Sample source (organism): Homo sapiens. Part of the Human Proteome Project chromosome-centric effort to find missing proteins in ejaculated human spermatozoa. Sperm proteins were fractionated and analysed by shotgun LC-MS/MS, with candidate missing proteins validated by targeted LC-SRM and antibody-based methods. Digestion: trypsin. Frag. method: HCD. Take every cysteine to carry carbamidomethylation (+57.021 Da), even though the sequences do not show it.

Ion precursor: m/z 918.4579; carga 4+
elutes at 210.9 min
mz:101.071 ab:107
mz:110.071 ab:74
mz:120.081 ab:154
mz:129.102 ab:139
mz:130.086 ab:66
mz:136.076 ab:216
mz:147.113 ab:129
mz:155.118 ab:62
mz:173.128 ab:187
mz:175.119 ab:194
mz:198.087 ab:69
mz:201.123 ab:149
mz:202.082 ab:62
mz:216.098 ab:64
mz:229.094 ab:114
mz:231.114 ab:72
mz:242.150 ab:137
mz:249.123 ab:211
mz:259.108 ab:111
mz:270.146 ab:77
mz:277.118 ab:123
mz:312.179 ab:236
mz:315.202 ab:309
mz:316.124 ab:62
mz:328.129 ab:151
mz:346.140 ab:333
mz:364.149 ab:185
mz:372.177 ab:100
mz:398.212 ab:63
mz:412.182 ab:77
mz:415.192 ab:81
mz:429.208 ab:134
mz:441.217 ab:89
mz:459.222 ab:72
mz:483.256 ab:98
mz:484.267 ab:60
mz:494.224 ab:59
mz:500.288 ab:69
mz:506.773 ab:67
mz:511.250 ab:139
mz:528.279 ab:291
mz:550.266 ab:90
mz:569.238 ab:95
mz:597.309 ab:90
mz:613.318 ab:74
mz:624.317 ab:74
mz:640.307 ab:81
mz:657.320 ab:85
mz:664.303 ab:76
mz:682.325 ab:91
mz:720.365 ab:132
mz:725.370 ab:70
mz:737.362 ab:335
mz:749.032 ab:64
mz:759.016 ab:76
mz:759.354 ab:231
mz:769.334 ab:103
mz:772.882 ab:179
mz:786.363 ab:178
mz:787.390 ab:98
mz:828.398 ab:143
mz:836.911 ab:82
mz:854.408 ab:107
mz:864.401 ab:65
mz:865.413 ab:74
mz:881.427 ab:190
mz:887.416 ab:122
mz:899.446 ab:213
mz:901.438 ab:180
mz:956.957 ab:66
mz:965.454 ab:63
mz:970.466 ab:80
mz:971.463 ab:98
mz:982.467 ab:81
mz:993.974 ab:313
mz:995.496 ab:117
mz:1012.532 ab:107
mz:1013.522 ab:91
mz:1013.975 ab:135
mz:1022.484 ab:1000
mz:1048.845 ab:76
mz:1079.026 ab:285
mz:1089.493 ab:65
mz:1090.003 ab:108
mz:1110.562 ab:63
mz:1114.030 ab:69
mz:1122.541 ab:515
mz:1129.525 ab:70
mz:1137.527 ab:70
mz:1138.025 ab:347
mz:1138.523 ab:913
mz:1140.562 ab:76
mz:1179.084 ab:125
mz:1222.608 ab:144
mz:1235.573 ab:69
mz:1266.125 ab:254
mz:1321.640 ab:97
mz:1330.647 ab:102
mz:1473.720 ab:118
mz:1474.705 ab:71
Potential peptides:
* LSNNVEELLQSSLSLGGQEQAPEHKQEQGVEHR, probability 0.99
PTMs: none | Chemical formula: C153H248N48O57 | Theoretical neutral mass: 3669.7983 Da | Mass error: +1.1 ppm | Matched intensity: 55% | Cleavages seen: 28 of 32 | Source protein: Acrosin-binding protein (ACRBP, Q8NEB7) | Location: 172-204 | Measured neutral mass: 3669.802 Da | Stretches of unproven order: L1-S2, P22-E23, G29-V30
Peak assignments:
101.07,immonium Q
110.07,immonium H
173.13,a2
175.12,y1
198.09,internal QS-18
201.12,b2
202.08,internal SN
216.10,internal QS
229.09,internal NN
242.15,internal LQ
312.18,y2
316.12,internal SNN
372.18,internal EEL
412.18,b4-17
415.19,internal SNNV
429.21,b4
441.22,y3
511.25,b5-17
528.28,b5
597.31,y5
624.32,y10^2
657.32,b6
725.37,y6
737.36,y12^2
769.33,b7-17
772.88,y13^2
786.36,b7
828.40,y14-17^2
836.91,y14^2
854.41,y7
881.43,b8-18
899.45,b8
901.44,y15^2
956.96,y16-17^2
965.45,y16^2
982.47,y8
993.97,y17^2
995.50,b9-17
1012.53,b9
1013.98,y18-17^2
1022.48,y18^2
1079.03,y19^2
1110.56,y9
1114.03,y20-17^2
1122.54,y20^2
1179.08,y21^2
1222.61,y22^2
1266.13,y23^2
1321.64,y24-17^2
1473.72,y12